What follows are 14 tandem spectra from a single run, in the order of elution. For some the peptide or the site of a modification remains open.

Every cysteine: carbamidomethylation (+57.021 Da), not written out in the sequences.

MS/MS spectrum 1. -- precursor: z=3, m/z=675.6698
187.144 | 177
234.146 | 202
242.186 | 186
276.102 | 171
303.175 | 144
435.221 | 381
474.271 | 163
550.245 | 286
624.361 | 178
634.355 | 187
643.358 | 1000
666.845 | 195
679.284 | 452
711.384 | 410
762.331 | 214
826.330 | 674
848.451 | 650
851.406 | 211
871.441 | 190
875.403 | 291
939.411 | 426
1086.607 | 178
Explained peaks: 234.15 is y2; 435.22 is y4; 550.25 is y5; 679.28 is y6; 826.33 is y7; 939.41 is y8; 242.19 is b2; 871.44 is b7; 762.33 is y7-CH4SO
Proposed sequence: LKKQEEDLTLM(ox)EDSNSK as its M+1 isotope [high, 99%]
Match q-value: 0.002

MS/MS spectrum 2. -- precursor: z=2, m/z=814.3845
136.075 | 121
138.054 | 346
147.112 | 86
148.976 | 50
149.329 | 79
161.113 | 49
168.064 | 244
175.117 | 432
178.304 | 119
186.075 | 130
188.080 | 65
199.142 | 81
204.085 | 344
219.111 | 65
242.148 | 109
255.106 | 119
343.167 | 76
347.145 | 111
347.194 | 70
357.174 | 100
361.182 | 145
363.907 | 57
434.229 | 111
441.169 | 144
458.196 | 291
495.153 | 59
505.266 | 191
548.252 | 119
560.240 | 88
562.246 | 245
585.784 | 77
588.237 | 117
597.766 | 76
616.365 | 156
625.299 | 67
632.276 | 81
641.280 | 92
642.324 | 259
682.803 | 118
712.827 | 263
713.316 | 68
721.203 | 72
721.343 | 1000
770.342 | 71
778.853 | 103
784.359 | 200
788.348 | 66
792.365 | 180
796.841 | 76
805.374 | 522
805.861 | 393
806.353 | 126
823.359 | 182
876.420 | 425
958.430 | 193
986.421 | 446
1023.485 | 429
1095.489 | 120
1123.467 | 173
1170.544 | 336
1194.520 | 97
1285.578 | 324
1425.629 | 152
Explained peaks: 175.12 is y1; 347.19 is y3; 434.23 is y4; 505.27 is y5; 642.32 is y6; 876.42 is y8; 1023.49 is y9; 1170.54 is y10; 585.78 is y10++; 1285.58 is y11; 721.34 is y12++; 778.85 is y13++; 343.17 is b3; 458.20 is b4; 823.36 is b7; 986.42 is b8; 1123.47 is b9; 562.25 is b9++; 1194.52 is b10; 597.77 is b10++; 641.28 is b11++; 625.30 is y6-NH3; 788.35 is y7-NH3; 712.83 is y12-NH3++; 770.34 is y13-NH3++; 441.17 is b4-NH3; 588.24 is b5-NH3; 632.28 is b11-H2O++; 682.80 is b12-H2O++; 958.43 is a8; 1095.49 is a9; 805.37 is parent-H2O++; 805.86 is parent-NH3++; 219.11 is internal-FA; 136.08 is Y immonium
Proposed sequence: ADRN(deam)FFAYHASTAR [high, 99%]
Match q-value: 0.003

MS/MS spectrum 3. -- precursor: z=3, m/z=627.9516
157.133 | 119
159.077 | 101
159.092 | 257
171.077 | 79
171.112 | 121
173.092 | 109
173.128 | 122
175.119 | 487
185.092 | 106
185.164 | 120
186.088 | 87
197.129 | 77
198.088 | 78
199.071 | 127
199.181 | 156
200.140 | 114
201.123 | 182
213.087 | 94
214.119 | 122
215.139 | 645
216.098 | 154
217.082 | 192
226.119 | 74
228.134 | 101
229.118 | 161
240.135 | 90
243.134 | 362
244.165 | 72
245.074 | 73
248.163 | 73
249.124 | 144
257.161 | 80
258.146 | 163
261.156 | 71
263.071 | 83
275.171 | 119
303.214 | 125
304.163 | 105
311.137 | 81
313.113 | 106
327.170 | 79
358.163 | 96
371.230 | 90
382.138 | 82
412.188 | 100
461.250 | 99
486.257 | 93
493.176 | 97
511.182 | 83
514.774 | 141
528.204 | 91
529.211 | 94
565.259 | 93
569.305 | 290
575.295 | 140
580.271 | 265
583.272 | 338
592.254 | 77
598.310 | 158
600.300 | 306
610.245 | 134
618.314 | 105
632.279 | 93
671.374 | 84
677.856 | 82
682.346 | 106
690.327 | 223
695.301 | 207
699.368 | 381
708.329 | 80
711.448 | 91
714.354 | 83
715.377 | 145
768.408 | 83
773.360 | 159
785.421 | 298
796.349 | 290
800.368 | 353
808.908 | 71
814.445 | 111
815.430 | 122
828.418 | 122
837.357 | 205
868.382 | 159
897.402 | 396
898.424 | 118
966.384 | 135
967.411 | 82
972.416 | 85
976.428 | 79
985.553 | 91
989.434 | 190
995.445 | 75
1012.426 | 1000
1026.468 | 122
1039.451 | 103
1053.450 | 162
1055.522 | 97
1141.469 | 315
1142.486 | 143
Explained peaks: 275.17 is y2; 461.25 is y3; 575.30 is y4; 690.33 is y5; 837.36 is y6; 371.23 is b3; 486.26 is b4; 600.30 is b5; 699.37 is b6; 828.42 is b7; 257.16 is y2-H2O; 258.15 is y2-NH3; 773.36 is y6-CH4SO; 989.43 is y8-CH4SO; 632.28 is y10-H2O++; 583.27 is b5-NH3; 682.35 is b6-NH3; 898.42 is b8-NH3; 1026.47 is b9-H2O; 671.37 is a6; 358.16 is internal-LED; 159.09 is W immonium
Proposed sequence: KLEDNVESEM(ox)DNWQK as its M+1 isotope [high, 99%]
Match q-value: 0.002

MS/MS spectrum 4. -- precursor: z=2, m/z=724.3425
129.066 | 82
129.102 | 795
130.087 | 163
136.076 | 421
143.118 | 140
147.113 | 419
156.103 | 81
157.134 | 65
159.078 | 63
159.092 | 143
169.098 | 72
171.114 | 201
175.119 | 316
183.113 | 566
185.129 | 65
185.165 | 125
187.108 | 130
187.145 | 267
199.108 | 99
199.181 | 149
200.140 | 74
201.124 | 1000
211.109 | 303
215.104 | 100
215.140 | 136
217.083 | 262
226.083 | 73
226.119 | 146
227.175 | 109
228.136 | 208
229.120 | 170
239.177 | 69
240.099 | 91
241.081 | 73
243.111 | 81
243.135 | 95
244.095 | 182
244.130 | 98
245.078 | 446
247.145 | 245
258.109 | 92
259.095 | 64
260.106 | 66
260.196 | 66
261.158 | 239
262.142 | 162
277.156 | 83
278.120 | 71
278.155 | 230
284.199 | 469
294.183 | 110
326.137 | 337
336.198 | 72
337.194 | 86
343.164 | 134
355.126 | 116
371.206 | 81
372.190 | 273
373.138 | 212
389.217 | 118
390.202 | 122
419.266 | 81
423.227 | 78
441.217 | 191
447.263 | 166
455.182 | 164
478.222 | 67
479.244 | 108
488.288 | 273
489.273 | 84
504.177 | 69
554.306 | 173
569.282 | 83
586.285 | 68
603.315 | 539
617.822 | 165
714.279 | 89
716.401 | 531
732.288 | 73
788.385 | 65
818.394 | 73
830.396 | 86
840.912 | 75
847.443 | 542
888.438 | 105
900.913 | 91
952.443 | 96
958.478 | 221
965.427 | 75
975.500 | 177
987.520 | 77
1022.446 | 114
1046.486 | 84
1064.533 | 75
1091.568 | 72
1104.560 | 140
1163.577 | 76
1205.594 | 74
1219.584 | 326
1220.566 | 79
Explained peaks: 147.11 is y1; 261.16 is y2; 389.22 is y3; 488.29 is y4; 603.32 is y5; 716.40 is y6; 847.44 is y7; 975.50 is y8; 1104.56 is y9; 1219.58 is y10; 229.12 is b2; 732.29 is b6; 129.10 is y1-H2O; 130.09 is y1-NH3; 244.13 is y2-NH3; 371.21 is y3-H2O; 372.19 is y3-NH3; 586.29 is y5-NH3; 958.48 is y8-NH3; 211.11 is b2-H2O; 326.14 is b3-H2O; 455.18 is b4-H2O; 714.28 is b6-H2O; 201.12 is a2; 343.16 is internal-N(deam)VQ; 355.13 is internal-DEQ-H2O; 373.14 is internal-DEQ; 504.18 is internal-DEQM
Proposed sequence: EVDEQMLN(deam)VQNK [low, 60%]; alternatively EVDEQMIN(deam)VQNK [very low, 30%]; alternatively EVDEQMINVQN(deam)K [very low, 5%]

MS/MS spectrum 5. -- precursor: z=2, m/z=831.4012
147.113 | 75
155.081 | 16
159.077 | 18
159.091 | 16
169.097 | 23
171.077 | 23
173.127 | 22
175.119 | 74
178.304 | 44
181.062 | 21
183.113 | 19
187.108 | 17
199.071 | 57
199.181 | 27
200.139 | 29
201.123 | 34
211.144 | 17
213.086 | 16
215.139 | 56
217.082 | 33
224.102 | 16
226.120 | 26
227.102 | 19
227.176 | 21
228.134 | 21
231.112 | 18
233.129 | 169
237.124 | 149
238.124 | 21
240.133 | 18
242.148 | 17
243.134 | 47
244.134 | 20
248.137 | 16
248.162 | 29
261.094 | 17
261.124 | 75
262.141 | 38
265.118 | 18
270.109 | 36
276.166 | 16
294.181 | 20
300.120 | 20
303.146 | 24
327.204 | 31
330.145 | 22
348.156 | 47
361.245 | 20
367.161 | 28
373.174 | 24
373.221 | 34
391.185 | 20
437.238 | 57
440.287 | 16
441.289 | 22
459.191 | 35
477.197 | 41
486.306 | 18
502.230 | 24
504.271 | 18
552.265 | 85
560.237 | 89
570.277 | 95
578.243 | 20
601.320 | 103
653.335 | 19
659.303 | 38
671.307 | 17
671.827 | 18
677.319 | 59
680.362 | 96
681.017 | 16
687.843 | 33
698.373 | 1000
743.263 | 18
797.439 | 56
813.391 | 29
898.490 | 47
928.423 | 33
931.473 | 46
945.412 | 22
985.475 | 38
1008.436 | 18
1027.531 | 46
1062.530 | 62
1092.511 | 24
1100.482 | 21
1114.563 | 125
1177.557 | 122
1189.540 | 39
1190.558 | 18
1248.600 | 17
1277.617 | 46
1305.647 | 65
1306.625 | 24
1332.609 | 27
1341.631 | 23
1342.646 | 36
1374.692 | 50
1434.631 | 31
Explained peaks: 147.11 is y1; 262.14 is y2; 391.19 is y3; 504.27 is y4; 601.32 is y5; 698.37 is y6; 797.44 is y7; 898.49 is y8; 1027.53 is y9; 1114.56 is y10; 1277.62 is y11; 1374.69 is y12; 687.84 is y12++; 217.08 is b2; 373.17 is y3-H2O; 680.36 is y6-H2O; 199.07 is b2-H2O; 270.11 is b3-H2O; 367.16 is b4-H2O; 159.08 is internal-SA; 169.10 is internal-AP; 173.13 is internal-TV-CO; 183.11 is internal-TV-H2O; 201.12 is internal-TV; 211.14 is internal-PL; 215.14 is internal-LE-CO; 233.13 is internal-PY-CO; 243.13 is internal-LE; 261.12 is internal-PY; 294.18 is internal-VPP; 330.15 is internal-PYS-H2O; 348.16 is internal-PYS; 437.24 is internal-PPLE; 477.20 is internal-PYSE; 552.27 is internal-PPLED; 578.24 is internal-PYSET; 677.32 is internal-PYSETV
Proposed sequence: ESAPYSETVPPLEDK [high, 99%]
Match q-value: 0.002
Termini: one end was not made by the enzyme

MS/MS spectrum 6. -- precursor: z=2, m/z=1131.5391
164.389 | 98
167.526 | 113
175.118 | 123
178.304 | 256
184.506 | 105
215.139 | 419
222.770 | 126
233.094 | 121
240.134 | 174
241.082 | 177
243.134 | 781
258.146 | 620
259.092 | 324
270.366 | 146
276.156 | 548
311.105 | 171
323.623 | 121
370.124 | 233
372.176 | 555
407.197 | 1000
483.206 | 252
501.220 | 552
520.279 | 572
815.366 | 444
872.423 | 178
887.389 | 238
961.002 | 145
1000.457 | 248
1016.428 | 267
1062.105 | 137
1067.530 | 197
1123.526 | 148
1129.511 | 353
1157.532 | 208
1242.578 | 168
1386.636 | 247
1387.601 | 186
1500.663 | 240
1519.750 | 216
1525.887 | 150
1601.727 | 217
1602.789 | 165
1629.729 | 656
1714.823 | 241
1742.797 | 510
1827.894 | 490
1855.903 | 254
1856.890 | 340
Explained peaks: 276.16 is y2; 407.20 is y3; 520.28 is y4; 1519.75 is y12; 243.13 is b2; 372.18 is b3; 501.22 is b4; 1157.53 is b9; 1386.64 is b11; 1500.66 is b12; 1629.73 is b13; 815.37 is b13++; 1742.80 is b14; 1855.90 is b15; 258.15 is y2-H2O; 872.42 is y14-H2O++; 483.21 is b4-H2O; 215.14 is a2; 1601.73 is a13; 1714.82 is a14; 1827.89 is a15; 241.08 is internal-EE-H2O; 259.09 is internal-EE
Proposed sequence: LEEELEEERTQNELLMEK [high, 99%]
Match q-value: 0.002
Termini: one end was not made by the enzyme

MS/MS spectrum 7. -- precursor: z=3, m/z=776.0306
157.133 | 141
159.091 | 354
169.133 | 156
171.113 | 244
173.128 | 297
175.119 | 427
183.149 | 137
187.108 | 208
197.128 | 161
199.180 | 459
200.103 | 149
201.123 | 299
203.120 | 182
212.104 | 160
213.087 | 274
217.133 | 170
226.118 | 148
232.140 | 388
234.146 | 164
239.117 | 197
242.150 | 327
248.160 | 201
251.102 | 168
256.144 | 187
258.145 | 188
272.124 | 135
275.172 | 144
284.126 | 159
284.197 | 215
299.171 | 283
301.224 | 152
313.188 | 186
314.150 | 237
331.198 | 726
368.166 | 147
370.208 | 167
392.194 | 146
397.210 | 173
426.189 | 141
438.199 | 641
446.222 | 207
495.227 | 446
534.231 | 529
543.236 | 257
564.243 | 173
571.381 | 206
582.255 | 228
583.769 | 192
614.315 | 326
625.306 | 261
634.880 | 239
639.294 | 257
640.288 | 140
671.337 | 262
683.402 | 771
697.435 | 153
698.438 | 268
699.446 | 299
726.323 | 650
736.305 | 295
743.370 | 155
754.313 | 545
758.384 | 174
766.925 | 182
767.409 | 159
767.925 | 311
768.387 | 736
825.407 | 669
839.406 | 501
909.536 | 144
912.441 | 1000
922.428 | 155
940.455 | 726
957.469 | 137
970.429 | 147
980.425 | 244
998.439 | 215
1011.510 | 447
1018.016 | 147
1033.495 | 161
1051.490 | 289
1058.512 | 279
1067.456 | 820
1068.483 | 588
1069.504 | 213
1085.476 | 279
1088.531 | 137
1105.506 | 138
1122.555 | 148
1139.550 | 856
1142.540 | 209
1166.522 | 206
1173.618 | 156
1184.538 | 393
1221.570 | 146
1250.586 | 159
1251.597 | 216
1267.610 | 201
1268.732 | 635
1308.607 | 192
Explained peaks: 234.15 is y2; 331.20 is y3; 446.22 is y4; 614.32 is y6; 671.34 is y7; 768.39 is y8; 825.41 is y9; 912.44 is y10; 1011.51 is y11; 1142.54 is y12; 495.23 is b5; 754.31 is b8; 426.19 is b9++; 998.44 is b10; 1085.48 is b11; 543.24 is b11++; 1184.54 is b12; 313.19 is y3-H2O; 957.47 is y20-NH3++; 239.12 is b5-H2O++; 736.31 is b8-H2O; 980.43 is b10-H2O; 1067.46 is b11-H2O; 534.23 is b11-H2O++; 1166.52 is b12-H2O; 583.77 is b12-H2O++; 212.10 is internal-GPG; 226.12 is internal-GPA; 272.12 is internal-VN(deam)G; 284.13 is internal-PAD; 438.20 is internal-PGPAD
Proposed sequence: SGNHVN(deam)GSPFSVMVSGPGPADPSK [fairly high, 90%]
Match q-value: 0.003

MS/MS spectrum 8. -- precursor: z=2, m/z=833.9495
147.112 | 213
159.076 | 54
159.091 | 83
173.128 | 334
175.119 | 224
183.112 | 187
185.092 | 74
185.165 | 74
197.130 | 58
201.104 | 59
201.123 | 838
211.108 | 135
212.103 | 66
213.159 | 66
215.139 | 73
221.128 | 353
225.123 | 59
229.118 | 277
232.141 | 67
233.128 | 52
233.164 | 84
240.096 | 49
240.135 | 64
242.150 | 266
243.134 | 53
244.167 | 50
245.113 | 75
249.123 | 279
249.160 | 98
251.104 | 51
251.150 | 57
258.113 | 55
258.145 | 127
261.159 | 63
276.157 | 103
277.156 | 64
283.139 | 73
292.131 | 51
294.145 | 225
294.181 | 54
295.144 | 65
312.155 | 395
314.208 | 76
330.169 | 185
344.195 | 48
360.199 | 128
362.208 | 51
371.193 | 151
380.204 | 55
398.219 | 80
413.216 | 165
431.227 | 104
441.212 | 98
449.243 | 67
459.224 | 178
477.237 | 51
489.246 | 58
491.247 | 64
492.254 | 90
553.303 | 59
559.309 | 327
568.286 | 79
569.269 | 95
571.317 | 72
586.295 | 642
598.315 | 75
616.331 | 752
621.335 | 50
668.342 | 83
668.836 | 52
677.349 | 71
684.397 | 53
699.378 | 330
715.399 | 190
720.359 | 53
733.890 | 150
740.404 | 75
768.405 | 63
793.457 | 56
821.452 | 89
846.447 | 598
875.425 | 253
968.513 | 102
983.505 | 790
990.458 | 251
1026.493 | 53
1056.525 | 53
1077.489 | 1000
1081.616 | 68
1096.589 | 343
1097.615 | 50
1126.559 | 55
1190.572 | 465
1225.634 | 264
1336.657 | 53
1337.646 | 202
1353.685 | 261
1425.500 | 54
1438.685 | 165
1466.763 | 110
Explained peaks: 175.12 is y1; 232.14 is y2; 360.20 is y3; 489.25 is y4; 586.30 is y5; 699.38 is y6; 846.45 is y7; 983.51 is y8; 492.25 is y8++; 1096.59 is y9; 1225.63 is y10; 1353.69 is y11; 677.35 is y11++; 1466.76 is y12; 733.89 is y12++; 201.12 is b2; 314.21 is b3; 684.40 is b6; 821.45 is b7; 968.51 is b8; 568.29 is y5-H2O; 569.27 is y5-NH3; 1336.66 is y11-NH3; 668.34 is y11-H2O++; 668.84 is y11-NH3++; 183.11 is b2-H2O; 553.30 is b5-H2O; 173.13 is a2; 793.46 is a7; 371.19 is internal-IQE; 398.22 is internal-LHF
Proposed sequence: TVIQELHFLPEQGR [high, 99%]
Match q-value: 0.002
Termini: one end was not made by the enzyme

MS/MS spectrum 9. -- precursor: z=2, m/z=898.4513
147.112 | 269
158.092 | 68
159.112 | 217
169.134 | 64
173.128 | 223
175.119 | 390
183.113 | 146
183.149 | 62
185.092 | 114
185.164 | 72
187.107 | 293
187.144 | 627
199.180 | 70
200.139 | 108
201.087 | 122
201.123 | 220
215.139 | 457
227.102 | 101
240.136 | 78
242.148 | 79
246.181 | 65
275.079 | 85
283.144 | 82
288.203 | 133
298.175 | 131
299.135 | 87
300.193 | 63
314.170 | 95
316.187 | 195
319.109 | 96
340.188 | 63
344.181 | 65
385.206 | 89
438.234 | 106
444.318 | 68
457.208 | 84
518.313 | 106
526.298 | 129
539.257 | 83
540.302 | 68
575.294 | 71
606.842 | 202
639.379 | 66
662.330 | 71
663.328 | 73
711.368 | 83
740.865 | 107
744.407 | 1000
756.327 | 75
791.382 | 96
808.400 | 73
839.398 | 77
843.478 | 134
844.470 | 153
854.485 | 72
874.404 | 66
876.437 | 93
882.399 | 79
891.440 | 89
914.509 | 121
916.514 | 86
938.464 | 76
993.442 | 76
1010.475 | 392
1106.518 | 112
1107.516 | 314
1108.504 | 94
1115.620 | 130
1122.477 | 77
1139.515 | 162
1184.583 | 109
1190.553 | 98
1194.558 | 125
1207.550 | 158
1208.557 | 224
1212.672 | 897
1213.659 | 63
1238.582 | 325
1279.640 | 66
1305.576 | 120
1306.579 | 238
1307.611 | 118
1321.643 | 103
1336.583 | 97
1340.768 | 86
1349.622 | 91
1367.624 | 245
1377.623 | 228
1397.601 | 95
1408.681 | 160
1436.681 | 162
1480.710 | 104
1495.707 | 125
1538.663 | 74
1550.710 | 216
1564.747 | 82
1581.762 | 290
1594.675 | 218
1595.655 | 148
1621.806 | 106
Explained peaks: 147.11 is y1; 246.18 is y2; 891.44 is y8; 1139.52 is y10; 1238.58 is y11; 1367.62 is y12; 1480.71 is y13; 740.87 is y13++; 1581.76 is y14; 791.38 is y14++; 215.14 is b2; 316.19 is b3; 808.40 is b7; 1107.52 is b10; 1194.56 is b11; 1436.68 is b13; 1550.71 is b14; 874.40 is y8-NH3; 1122.48 is y10-NH3; 1349.62 is y12-H2O; 1564.75 is y14-NH3; 298.18 is b3-H2O; 540.30 is b5-H2O; 639.38 is b6-H2O; 187.14 is a2; 1408.68 is a13; 344.18 is internal-TLE
Proposed sequence: TITLEVEPSDSIENVK with a sodium ion in place of a proton (+21.982 Da) (unlocalised) [fairly high, 90%]

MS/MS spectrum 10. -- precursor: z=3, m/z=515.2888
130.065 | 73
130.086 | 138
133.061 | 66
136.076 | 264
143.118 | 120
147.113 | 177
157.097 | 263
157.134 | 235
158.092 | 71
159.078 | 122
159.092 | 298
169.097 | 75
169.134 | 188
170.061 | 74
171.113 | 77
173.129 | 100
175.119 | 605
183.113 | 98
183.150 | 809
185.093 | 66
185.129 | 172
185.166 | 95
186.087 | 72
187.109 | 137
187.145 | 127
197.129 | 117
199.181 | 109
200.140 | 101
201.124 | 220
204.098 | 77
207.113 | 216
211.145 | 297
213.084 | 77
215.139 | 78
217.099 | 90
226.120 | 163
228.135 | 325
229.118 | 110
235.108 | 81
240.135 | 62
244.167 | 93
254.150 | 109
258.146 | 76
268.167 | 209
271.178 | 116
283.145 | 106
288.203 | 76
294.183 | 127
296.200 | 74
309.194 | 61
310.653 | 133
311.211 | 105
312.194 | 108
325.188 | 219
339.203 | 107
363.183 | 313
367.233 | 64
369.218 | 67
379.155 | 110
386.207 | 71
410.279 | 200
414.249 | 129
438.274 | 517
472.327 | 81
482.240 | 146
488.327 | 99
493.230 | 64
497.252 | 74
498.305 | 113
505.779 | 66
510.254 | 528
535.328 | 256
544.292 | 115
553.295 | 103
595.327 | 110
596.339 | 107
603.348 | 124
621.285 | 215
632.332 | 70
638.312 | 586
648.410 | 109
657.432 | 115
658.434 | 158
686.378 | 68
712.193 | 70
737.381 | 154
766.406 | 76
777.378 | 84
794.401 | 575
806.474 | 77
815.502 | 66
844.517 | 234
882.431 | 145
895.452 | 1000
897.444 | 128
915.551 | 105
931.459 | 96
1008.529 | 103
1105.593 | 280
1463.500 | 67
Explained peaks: 175.12 is y1; 363.18 is y3; 510.25 is y4; 638.31 is y5; 737.38 is y6; 794.40 is y7; 895.45 is y8; 1008.53 is y9; 1105.59 is y10; 553.30 is y10++; 157.10 is b2; 228.14 is b3; 325.19 is b4; 438.27 is b5; 535.33 is b6; 648.41 is b7; 806.47 is b9; 158.09 is y1-NH3; 493.23 is y4-NH3; 621.29 is y5-NH3; 777.38 is y7-NH3; 544.29 is y10-H2O++; 200.14 is a3; 410.28 is a5; 159.08 is internal-TG; 169.10 is internal-AP; 183.15 is internal-PI-CO; 187.15 is internal-IT-CO; 197.13 is internal-IT-H2O; 211.15 is internal-PI; 215.14 is internal-IT; 226.12 is internal-GAP; 240.14 is internal-TGV-H2O; 258.15 is internal-TGV; 294.18 is internal-PIT-H2O; 312.19 is internal-PIT; 339.20 is internal-GAPI; 369.22 is internal-PITG; 386.21 is internal-TGVQ; 596.34 is internal-PITGVQ
Proposed sequence: VGAPIPITGVQFGMR as its M+1 isotope [high, 99%]
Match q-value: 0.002

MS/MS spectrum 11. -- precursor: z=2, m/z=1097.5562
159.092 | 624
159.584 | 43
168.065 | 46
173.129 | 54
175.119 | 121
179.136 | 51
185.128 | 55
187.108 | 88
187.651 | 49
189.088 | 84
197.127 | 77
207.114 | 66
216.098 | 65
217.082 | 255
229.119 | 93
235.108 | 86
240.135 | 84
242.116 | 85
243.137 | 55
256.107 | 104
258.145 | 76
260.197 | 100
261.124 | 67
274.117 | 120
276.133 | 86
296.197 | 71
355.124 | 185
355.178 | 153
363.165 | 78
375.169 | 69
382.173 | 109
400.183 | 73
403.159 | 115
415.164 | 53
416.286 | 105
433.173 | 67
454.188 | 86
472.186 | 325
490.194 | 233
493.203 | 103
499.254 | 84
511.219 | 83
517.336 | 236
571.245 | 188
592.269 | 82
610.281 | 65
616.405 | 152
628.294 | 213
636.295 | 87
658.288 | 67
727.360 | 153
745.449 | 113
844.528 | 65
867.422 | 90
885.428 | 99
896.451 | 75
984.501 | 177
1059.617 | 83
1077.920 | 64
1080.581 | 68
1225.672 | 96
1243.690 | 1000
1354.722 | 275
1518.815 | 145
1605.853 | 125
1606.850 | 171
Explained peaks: -
Proposed sequence: unidentified

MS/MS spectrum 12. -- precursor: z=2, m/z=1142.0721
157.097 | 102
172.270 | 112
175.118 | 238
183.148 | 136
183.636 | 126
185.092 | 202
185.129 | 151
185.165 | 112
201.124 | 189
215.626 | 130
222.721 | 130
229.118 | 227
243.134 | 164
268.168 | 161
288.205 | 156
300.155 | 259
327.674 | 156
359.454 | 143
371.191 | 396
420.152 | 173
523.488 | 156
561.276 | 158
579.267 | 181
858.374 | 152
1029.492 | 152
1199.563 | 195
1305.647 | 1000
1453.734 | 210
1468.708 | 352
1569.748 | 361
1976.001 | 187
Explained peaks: 175.12 is y1; 288.21 is y2; 561.28 is y10++; 1305.65 is y12; 1468.71 is y13; 1569.75 is y14; 229.12 is b2; 300.16 is b3; 371.19 is b4; 201.12 is a2; 157.10 is internal-GV; 185.09 is internal-PS; 185.13 is internal-LA
Proposed sequence: DLAAIMVTYPSTNGVFEEGIR [fairly high, 90%]
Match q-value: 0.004

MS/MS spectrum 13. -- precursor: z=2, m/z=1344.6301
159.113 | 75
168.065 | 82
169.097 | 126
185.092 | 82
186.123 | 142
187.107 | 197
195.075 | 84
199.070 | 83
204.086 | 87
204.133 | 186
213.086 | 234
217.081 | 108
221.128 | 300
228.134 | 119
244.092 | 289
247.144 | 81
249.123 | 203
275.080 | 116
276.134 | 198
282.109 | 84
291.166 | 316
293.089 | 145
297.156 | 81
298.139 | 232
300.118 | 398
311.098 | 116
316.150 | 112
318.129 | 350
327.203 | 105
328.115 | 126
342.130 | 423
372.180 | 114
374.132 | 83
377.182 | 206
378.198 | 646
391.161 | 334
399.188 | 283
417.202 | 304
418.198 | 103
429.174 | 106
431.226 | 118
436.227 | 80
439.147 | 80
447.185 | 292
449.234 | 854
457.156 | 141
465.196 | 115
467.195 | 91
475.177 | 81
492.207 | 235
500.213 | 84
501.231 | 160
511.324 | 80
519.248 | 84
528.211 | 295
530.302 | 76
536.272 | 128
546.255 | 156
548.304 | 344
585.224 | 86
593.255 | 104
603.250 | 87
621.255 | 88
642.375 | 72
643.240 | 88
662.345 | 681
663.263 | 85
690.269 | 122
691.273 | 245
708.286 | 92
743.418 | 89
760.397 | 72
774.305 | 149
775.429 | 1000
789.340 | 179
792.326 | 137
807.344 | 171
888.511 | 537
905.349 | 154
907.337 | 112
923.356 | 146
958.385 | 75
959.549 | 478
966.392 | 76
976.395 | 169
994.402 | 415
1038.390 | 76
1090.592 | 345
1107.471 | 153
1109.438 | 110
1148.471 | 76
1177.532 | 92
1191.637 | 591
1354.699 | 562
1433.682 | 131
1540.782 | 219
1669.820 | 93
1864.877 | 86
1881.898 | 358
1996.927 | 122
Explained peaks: 204.13 is y2; 291.17 is y3; 378.20 is y4; 449.23 is y5; 187.11 is b2; 316.15 is b3; 186.12 is y2-H2O; 431.23 is y5-H2O; 1177.53 is y21-NH3++; 169.10 is b2-H2O; 298.14 is b3-H2O; 159.11 is a2
Proposed sequence: VSEVFQDPDHWHSMAIMNIASSGK as its M+2 isotope [medium, 70%]

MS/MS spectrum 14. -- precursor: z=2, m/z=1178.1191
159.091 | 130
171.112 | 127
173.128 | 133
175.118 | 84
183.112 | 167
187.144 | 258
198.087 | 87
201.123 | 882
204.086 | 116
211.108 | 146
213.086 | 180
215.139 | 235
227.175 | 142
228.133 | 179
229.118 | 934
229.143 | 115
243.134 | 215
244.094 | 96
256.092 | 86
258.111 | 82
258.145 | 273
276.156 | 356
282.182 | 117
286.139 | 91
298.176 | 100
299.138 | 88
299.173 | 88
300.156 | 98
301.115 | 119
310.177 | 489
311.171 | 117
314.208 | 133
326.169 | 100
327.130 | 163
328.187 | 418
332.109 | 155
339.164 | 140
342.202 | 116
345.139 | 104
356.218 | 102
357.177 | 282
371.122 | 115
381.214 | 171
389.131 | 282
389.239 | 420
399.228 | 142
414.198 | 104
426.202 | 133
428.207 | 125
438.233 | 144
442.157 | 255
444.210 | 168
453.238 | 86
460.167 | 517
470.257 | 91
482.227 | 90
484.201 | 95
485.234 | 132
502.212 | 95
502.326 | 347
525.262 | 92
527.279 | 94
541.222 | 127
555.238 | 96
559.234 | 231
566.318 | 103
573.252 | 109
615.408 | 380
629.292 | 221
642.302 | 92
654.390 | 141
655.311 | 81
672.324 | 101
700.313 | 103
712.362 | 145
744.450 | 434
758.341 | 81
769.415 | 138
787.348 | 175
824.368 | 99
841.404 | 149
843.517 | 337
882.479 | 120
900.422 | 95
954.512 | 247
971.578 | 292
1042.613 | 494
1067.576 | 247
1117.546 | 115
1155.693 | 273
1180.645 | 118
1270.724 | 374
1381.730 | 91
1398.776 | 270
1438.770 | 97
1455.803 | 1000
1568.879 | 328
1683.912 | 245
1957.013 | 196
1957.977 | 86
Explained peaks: 276.16 is y2; 389.24 is y3; 502.33 is y4; 615.41 is y5; 744.45 is y6; 843.52 is y7; 971.58 is y8; 1042.61 is y9; 1155.69 is y10; 1270.72 is y11; 1398.78 is y12; 1455.80 is y13; 1568.88 is y14; 1683.91 is y15; 1957.01 is y18; 229.12 is b2; 328.19 is b3; 399.23 is b4; 672.32 is b7; 787.35 is b8; 900.42 is b9; 258.15 is y2-H2O; 1438.77 is y13-NH3; 211.11 is b2-H2O; 310.18 is b3-H2O; 381.21 is b4-H2O; 438.23 is b5-H2O; 525.26 is b6-H2O; 201.12 is a2; 171.11 is internal-VA; 215.14 is internal-EL-CO; 227.18 is internal-LL; 228.13 is internal-QV; 243.13 is internal-EL; 244.09 is internal-QD; 286.14 is internal-DIG; 299.17 is internal-IGQ; 300.16 is internal-DLA; 301.12 is internal-GQD; 332.11 is internal-SQ(deam)D; 342.20 is internal-VEL; 345.14 is internal-AGSQ(deam); 356.22 is internal-ELL; 357.18 is internal-QDL; 389.13 is internal-GSQ(deam)D; 414.20 is internal-DIGQ; 470.26 is internal-QVEL
Proposed sequence: EVVAGSQ(deam)DIGQDLAQVELLIEK [high, 99%]
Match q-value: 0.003

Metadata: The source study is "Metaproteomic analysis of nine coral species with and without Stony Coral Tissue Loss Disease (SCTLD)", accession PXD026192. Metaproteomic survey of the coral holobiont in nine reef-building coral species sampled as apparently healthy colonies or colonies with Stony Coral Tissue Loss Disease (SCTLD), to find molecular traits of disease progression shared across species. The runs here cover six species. Coral skeleton with tissue was lysed in 5% SDS by brushing and tip sonication, then reduced (DTT), alkylated (CAA) and trypsin-digested on micro S-traps; label-free bottom-up LC-MS/MS on an Orbitrap Fusion Lumos. Sample details: organism: Meandrina meandrites; material: coral nubbin (tissue with skeleton). Peptides were generated by digestion with trypsin. Analysis was carried out on Orbitrap Fusion Lumos.